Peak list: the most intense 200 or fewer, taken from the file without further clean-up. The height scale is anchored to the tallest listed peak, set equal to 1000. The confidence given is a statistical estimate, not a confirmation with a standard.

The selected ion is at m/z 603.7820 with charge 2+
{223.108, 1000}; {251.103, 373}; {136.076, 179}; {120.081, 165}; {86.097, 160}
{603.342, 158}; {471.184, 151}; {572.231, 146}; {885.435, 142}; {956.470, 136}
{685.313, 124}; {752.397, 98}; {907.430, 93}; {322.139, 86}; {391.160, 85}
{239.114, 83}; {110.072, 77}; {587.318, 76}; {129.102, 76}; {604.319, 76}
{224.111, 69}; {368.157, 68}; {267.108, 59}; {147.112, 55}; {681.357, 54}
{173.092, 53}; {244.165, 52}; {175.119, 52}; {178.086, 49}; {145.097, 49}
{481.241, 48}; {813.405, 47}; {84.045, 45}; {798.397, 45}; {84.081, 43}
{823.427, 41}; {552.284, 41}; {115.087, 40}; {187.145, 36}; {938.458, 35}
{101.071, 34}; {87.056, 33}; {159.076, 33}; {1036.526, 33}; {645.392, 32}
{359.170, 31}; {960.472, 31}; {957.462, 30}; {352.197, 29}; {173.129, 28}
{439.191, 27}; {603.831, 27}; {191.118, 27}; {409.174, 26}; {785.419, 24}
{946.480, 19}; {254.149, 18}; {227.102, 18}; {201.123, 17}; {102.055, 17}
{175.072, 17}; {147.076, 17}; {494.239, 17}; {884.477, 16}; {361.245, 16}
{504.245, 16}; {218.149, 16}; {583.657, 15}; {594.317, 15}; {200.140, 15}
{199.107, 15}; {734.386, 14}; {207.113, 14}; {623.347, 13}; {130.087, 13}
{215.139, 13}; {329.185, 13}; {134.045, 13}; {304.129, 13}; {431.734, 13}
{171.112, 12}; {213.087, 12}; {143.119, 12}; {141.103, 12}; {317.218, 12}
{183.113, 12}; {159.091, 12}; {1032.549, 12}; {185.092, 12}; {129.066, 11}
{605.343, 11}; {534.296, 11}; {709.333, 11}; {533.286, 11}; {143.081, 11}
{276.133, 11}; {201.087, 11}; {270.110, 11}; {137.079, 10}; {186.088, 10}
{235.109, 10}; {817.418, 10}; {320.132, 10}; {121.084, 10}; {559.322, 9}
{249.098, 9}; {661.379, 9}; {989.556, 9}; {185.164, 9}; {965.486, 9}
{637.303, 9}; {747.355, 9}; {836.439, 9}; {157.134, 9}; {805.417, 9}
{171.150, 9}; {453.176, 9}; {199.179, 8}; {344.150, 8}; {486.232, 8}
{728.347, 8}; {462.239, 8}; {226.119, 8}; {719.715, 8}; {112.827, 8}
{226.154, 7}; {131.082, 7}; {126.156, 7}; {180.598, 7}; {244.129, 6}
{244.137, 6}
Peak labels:
- 84.045: Imm-E-H2O
- 86.097: Imm-L/I
- 102.055: Imm-E
- 110.072: Imm-H
- 131.082: int AS-CO
- 134.045: y1
- 136.076: Imm-Y
- 137.079: Imm-Y M+1
- 159.076: int AS
- 173.092: int EA-CO
- 173.129: int SI-CO
- 183.113: int SI-H2O
- 187.145: int IT-CO
- 201.087: int EA
- 201.123: int SI
- 207.113: int YA-CO
- 215.139: int IT
- 223.108: a2
- 224.111: a2 M+1
- 235.109: int YA
- 239.114: int TH
- 249.098: int HE-H2O
- 251.103: b2
- 267.108: int HE
- 304.129: b3-H2O
- 322.139: b3
- 352.197: int ITH
- 368.157: int THE
- 391.160: b4-H2O
- 409.174: b4
- 439.191: int THEA
- 453.176: y4-H2O
- 471.184: y4
- 481.241: int ITHE
- 504.245: b5-H2O
- 572.231: y5
- 685.313: y6
- 798.397: y7
- 885.435: y8
- 938.458: y9-H2O
- 956.470: y9
Top hit: SYASIITHEAD 0.99
Chemical formula: C52H79N13O20 | Theoretical neutral mass: 1205.5564 Da | Share of listed intensity explained: 61% | Backbone bonds with an ion: 7 of 10 | Protein: Band 7 domain-containing protein (SMACR_08263, A0A8S8ZQP6) | Protein's organism: Sordaria macrospora | Neutral mass: 1205.549 Da | Termini: one end was not made by the enzyme | Order taken from the database: S1-Y2, H8-A10

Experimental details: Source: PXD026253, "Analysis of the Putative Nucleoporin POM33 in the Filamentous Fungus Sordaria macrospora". The biological source of the sample is Sordaria macrospora. Experimental condition: material: mycelium; medium: biomalt maize medium (BMM), liquid; time: 3 days growth; extract: anti-TagRFP-T pulldown, in-gel tryptic digest. The protease here was trypsin. Instrument | Q Exactive HF. Peaks come from MaxQuant's processed lists, in which most multiply charged fragments are given as 1+.